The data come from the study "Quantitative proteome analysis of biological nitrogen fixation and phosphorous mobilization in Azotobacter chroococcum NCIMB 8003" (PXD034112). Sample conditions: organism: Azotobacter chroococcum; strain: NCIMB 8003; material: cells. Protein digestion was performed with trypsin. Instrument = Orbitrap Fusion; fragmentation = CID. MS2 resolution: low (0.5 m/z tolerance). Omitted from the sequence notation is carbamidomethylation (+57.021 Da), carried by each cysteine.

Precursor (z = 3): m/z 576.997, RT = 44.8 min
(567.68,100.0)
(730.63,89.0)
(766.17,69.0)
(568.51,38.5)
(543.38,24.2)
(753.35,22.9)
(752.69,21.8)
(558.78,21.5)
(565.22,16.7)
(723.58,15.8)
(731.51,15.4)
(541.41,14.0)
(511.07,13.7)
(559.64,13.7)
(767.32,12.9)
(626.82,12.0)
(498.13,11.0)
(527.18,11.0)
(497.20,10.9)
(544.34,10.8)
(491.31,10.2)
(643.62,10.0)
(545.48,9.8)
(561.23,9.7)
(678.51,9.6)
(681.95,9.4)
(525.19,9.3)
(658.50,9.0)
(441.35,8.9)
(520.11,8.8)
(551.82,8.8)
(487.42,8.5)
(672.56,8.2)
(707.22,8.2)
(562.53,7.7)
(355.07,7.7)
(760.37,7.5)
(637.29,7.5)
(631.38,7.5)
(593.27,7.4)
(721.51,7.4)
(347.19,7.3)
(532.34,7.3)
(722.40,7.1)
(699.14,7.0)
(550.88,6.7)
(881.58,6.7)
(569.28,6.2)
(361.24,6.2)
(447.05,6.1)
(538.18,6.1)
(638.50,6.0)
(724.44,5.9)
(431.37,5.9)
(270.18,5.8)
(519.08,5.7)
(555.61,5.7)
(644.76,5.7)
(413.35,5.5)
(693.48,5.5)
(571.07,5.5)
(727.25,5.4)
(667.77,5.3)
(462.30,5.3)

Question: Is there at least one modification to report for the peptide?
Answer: No, there is none to report.

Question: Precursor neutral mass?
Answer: From (m/z − 1.00728) × 3 we get 1727.969 Da.

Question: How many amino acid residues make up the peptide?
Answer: It has 17 residues.

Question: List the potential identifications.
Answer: TPAPTSPAFVEVGKTVK
Est. probability: 0.99
Not ruled out: none

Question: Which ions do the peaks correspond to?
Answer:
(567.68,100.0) unknown
(730.63,89.0) y14 2+
(766.17,69.0) y15 2+
(568.51,38.5) unknown
(543.38,24.2) unknown
(753.35,22.9) unknown
(752.69,21.8) unknown
(558.78,21.5) unknown
(565.22,16.7) unknown
(723.58,15.8) unknown
(731.51,15.4) unknown
(541.41,14.0) unknown
(511.07,13.7) y15 3+
(559.64,13.7) unknown
(767.32,12.9) unknown
(626.82,12.0) unknown
(498.13,11.0) unknown
(527.18,11.0) unknown
(497.20,10.9) unknown
(544.34,10.8) unknown
(491.31,10.2) unknown
(643.62,10.0) unknown
(545.48,9.8) unknown
(561.23,9.7) unknown
(678.51,9.6) unknown
(681.95,9.4) y13 2+
(525.19,9.3) unknown
(658.50,9.0) unknown
(441.35,8.9) unknown
(520.11,8.8) unknown
(551.82,8.8) unknown
(487.42,8.5) y14 3+
(672.56,8.2) unknown
(707.22,8.2) unknown
(562.53,7.7) unknown
(355.07,7.7) unknown
(760.37,7.5) y7
(637.29,7.5) unknown
(631.38,7.5) unknown
(593.27,7.4) unknown
(721.51,7.4) unknown
(347.19,7.3) y3
(532.34,7.3) y5
(722.40,7.1) unknown
(699.14,7.0) unknown
(550.88,6.7) unknown
(881.58,6.7) unknown
(569.28,6.2) unknown
(361.24,6.2) unknown
(447.05,6.1) unknown
(538.18,6.1) unknown
(638.50,6.0) unknown
(724.44,5.9) unknown
(431.37,5.9) unknown
(270.18,5.8) b3
(519.08,5.7) unknown
(555.61,5.7) unknown
(644.76,5.7) unknown
(413.35,5.5) unknown
(693.48,5.5) unknown
(571.07,5.5) unknown
(727.25,5.4) unknown
(667.77,5.3) unknown
(462.30,5.3) unknown